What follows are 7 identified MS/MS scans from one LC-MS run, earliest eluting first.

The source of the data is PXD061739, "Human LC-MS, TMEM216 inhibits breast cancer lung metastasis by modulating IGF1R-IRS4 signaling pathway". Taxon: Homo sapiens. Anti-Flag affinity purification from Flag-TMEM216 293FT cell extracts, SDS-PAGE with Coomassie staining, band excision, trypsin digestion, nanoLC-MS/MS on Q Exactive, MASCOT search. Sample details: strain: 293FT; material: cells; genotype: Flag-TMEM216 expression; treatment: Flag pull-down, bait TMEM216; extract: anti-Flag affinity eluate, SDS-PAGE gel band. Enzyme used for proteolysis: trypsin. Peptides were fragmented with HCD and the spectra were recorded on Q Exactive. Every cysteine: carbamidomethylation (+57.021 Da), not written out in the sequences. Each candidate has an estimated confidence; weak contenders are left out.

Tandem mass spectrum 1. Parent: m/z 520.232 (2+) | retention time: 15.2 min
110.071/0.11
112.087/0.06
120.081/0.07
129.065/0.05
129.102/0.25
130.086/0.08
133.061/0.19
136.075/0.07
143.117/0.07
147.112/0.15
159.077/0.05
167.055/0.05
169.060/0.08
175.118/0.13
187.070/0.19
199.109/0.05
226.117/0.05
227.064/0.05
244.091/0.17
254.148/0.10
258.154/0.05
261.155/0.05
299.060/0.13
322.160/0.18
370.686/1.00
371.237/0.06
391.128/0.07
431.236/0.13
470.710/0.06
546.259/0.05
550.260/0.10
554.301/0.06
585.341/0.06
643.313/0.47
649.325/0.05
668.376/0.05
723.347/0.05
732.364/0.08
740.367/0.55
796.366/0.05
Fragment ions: 175.118 [y1 +R]; 322.160 [y2 +M[Oxidation]]; 550.260 [y4 +DI]; 649.325 [y5 +V]; 796.366 [y6 +M[Oxidation]]; 244.091 [b2 +DQ]; 391.128 [b3 +M[Oxidation]]; 258.154 [y2-CH4SO]; 371.237 [y3-CH4SO]; 732.364 [y6-CH4SO]; 227.064 [b2-NH3]; 112.087 [imm. R-NH3]
Rank 1: DQM[Oxidation]VDIM[Oxidation]R (90%)
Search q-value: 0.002

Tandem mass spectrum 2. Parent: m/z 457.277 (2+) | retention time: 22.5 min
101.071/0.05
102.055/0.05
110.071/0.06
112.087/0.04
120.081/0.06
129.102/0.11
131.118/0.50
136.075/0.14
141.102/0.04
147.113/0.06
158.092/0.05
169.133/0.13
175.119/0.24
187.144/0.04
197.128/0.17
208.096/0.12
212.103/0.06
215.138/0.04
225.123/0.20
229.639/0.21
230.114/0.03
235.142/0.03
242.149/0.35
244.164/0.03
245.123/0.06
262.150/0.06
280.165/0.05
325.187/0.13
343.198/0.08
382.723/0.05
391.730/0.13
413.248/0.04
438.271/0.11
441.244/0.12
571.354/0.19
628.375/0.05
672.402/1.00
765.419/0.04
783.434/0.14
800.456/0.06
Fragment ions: 175.119 [y1 +R]; 262.150 [y2 +S]; 229.639 [y4++ +PV]; 571.354 [y5 +L]; 672.402 [y6 +T]; 800.456 [y7 +Q]; 242.149 [b2 +LQ]; 343.198 [b3 +T]; 158.092 [y1-NH3]; 245.123 [y2-NH3]; 441.244 [y4-NH3]; 783.434 [y7-NH3]; 391.730 [y7-H2O++]; 225.123 [b2-NH3]; 325.187 [b3-H2O]; 438.271 [b4-H2O]; 169.133 [internal-PV-CO]; 187.144 [internal-TL-CO]; 197.128 [internal-PV]; 212.103 [internal-QT-H2O]; 215.138 [internal-TL]; 230.114 [internal-QT]; 101.071 [imm. Q]; 112.087 [imm. R-NH3]
Rank 1: LQTLPVSR (99%)
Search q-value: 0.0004

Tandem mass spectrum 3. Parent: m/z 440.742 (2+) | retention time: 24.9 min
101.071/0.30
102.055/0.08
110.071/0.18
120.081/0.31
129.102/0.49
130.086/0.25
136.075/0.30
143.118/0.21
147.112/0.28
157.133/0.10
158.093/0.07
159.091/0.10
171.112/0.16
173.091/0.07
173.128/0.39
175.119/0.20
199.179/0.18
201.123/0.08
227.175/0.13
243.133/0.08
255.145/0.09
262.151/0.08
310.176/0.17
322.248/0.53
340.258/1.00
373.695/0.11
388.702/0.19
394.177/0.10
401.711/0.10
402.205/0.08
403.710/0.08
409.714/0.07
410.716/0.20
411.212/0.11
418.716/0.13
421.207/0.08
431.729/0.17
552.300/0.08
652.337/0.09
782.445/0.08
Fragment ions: 147.112 [y1 +K]; 310.176 [y2 +Y]; 552.300 [y4 +IE]; 129.102 [y1-H2O]; 130.086 [y1-NH3]; 421.207 [y3-H2O]; 101.071 [a1]; 431.729 [prec-H2O++]; 102.055 [imm. E]; 136.075 [imm. Y]
Rank 1: QSLIEYK (90%)
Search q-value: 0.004

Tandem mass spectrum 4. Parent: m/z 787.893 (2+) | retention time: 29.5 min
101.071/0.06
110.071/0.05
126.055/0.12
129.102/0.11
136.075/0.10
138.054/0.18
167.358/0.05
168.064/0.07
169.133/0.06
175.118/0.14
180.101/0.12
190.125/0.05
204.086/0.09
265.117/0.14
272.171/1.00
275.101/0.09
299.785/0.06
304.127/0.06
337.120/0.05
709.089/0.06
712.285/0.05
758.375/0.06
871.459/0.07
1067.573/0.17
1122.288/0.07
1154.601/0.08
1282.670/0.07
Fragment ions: 175.118 [y1 +R]; 272.171 [y2 +P]; 758.375 [y7]; 871.459 [y8 +L]; 1067.573 [y10 +PV]; 1154.601 [y11 +S]; 1282.670 [y13 +GA]; 275.101 [b2-H2O]; 265.117 [a2]; 101.071 [imm. Q]; 136.075 [imm. Y]
Rank 1: EYGASPVLSQGVDPR (99%)
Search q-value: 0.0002

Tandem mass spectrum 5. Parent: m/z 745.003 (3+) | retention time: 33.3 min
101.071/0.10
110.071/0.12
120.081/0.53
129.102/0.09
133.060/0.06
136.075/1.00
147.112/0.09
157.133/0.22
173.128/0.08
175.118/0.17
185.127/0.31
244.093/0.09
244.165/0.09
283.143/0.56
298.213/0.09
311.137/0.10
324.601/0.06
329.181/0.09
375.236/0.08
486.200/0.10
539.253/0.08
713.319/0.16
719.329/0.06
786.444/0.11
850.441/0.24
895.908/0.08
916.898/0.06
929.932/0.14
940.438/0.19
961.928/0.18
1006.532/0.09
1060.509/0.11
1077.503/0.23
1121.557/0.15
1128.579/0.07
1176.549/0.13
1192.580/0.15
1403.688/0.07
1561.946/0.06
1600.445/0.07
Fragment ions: 175.118 [y1 +R]; 713.319 [y6]; 940.438 [y8 +NL]; 1077.503 [y9 +H]; 539.253 [y9++]; 1176.549 [y10 +V]; 1403.688 [y12 +LN]; 961.928 [y16++]; 311.137 [b2 +YF]; 895.908 [y15-NH3++]; 929.932 [y16-CH4SO++]; 283.143 [a2]; 244.093 [internal-DQ]; 101.071 [imm. Q]; 110.071 [imm. H]; 120.081 [imm. F]; 136.075 [imm. Y]
Rank 1: YFDQEM[Oxidation]LNVHNLNYSSSR (90%)
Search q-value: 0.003

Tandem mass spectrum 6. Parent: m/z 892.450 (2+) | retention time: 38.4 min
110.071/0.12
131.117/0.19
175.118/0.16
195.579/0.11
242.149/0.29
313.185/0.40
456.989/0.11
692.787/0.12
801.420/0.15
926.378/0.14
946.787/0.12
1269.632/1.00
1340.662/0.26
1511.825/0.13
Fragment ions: 175.118 [y1 +R]; 801.420 [y6]; 1269.632 [y10]; 1340.662 [y11 +A]; 242.149 [b2 +LQ]; 313.185 [b3 +A]
Rank 1: LQAMAPEEILQEQQR (90%)
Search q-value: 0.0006

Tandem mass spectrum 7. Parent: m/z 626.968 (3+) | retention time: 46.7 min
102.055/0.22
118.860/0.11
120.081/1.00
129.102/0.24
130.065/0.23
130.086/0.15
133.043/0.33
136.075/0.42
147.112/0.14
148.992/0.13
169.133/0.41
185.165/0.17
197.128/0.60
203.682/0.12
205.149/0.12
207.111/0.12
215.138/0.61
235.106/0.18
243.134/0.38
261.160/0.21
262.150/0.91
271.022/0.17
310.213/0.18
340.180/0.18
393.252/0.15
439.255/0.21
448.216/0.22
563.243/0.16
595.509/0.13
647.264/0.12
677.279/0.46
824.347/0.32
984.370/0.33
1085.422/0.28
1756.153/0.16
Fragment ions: 262.150 [y2 +SR]; 448.216 [y4 +AD]; 563.243 [y5 +D]; 677.279 [y6 +N]; 824.347 [y7 +F]; 984.370 [y8 +C]; 1085.422 [y9 +T]; 243.134 [b2 +EL]; 102.055 [a1]; 215.138 [a2]; 169.133 [internal-PV-CO]; 197.128 [internal-PV]; 310.213 [internal-PVL]; 439.255 [internal-IEPV]; 120.081 [imm. F]; 133.043 [imm. C(cam)]
Rank 1: ELIEPVLTCFNDADSR (99%)
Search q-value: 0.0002